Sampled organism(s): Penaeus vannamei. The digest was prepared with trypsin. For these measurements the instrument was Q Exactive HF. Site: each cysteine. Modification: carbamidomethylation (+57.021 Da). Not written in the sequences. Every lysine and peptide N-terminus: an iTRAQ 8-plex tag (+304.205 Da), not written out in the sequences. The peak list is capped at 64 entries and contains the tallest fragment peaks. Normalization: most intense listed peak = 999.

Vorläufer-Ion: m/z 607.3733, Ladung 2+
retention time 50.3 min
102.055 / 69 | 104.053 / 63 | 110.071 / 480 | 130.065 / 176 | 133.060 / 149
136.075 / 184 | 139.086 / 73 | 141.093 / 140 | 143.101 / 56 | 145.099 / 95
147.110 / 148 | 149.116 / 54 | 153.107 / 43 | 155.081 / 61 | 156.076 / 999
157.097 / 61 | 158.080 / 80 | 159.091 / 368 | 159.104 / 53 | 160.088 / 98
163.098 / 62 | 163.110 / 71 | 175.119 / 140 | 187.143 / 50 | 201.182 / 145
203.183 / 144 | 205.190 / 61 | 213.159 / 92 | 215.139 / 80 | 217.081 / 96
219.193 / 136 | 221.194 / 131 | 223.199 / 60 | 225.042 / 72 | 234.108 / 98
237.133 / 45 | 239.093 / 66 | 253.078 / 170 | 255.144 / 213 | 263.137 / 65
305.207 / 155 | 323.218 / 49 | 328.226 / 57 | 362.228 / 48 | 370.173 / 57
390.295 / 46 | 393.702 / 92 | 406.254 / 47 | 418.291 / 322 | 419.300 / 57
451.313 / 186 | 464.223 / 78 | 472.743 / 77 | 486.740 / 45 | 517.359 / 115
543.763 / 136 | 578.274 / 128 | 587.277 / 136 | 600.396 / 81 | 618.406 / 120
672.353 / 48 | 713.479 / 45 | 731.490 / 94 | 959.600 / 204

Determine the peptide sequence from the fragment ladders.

Precursor neutral mass is 1212.732 Da (m/z 607.3733, charge state 2+).

y ladder as read from the C-terminus, with water plus a proton (19.018) as the base:
y1 156.076: +137.058 = H
y2 255.144: +99.068 = V
y3 370.173: +115.029 = D
The last y ion falls 843.57 short of MH+, which corresponds to a gap of unknown composition

b ladder (N-terminus first), start = proton (1.007):
b1 418.291: +417.284 = L/I with the terminal +304.21
b2 517.359: +99.068 = V
b3 618.406: +101.047 = T
b4 731.490: +113.084 = L/I
b6 959.600: +228.110 = a gap that fits D + L/I, or E + V, or M + P (order open)
Subtracting water and the last b ion from MH+: 236.13 = a gap that fits H + V (order open)

Joining the ladders at b 731.490 and y 370.173: 113.08 = L/I

LVTIIDVH, calculated mass 1212.738 Da, is the peptide that was matched. Note that the steps do not separate L from I.

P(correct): 99%
Peak assignments: imm H at 110.07 | y1+ at 156.08 | y2-H2O+ at 237.13 | y2+ at 255.14 | y3+ at 370.17 | a1+ at 390.30 | b1+ at 418.29 | b2+ at 517.36 | b3-H2O+ at 600.40 | b3+ at 618.41 | b4-H2O+ at 713.48 | b4+ at 731.49 | b6+ at 959.60